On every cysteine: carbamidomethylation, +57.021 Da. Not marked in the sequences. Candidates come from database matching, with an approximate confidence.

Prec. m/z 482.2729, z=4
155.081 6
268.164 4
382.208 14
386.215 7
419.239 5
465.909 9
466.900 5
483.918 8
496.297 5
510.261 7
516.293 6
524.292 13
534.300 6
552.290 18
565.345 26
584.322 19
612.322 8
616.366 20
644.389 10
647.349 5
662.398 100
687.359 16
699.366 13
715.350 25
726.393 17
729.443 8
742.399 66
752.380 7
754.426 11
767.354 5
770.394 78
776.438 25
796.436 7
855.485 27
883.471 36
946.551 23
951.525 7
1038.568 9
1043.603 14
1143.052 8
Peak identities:
y7: 742.399
y8 +L: 855.485
y8-18^2: 419.239
Potential peptides:
- AVGYVLATPAQLGPNDVLK, probability 60%
Measured neutral mass: 1925.062 Da

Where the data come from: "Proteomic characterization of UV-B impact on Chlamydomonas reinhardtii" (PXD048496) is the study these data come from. Sample from Chlamydomonas reinhardtii. Recorded for this sample: material: cells, membrane-enriched pellet; treatment: UV-B; time: 16 h; medium: High Salt Medium. Digested with trypsin. Analysis was carried out on Q Exactive HF.